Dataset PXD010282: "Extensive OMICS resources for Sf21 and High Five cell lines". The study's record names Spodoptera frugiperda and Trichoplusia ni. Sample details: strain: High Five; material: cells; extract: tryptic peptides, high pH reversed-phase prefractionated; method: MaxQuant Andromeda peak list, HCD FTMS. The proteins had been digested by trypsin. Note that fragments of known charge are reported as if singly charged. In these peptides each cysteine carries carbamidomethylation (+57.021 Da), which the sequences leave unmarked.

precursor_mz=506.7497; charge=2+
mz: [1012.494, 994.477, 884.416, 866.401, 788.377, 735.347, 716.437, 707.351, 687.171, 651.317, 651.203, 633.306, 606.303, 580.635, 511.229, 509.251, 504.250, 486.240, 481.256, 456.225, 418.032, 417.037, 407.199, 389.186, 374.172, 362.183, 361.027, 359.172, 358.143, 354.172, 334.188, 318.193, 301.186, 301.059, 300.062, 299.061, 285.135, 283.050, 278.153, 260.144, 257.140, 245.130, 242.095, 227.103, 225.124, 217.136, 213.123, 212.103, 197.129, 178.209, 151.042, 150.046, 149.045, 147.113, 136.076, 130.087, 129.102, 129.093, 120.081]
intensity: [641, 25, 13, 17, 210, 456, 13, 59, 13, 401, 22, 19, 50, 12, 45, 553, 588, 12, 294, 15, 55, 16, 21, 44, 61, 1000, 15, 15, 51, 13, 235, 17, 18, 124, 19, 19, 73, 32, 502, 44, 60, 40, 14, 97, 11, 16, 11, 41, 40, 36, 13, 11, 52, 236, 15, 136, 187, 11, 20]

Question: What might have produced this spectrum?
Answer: {"(-17.03)-QLHFPEMK": "99%"}

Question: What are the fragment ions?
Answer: {"y1+": 147.113, "y2+": 278.153, "y3+": 407.199, "y4+": 504.250, "y5+": 651.317, "y6+": 788.377, "b2+": 225.124, "b3+": 362.183, "b4+": 509.251, "b5+": 606.303, "b6+": 735.347, "y1-H2O+": 129.102, "y1-NH3+": 130.087, "y2-H2O+": 260.144, "y3-H2O+": 389.186, "y4-H2O+": 486.240, "y5-H2O+": 633.306, "b6-H2O++": 359.172, "a2+": 197.129, "a3+": 334.188, "a4+": 481.256, "a6+": 707.351, "precursor+": 1012.494, "internal FP-CO": 217.136, "internal PE": 227.103, "internal FP": 245.130, "internal HF-CO": 257.140, "internal HF": 285.135, "internal PEM": 358.143, "internal FPE": 374.172, "internal HFPE": 511.229, "imm F": 120.081}

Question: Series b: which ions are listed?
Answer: b2, b3, b4, b5 and b6.

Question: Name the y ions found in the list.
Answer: y1, y2, y3, y4, y5 and y6.

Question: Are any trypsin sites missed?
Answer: No, none.

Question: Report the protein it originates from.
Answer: Lactoylglutathione lyase (SFRICE_010137, A0A2H1VUV9, Spodoptera frugiperda), residues 292 to 299; the same sequence is also encoded elsewhere (other genes: 2).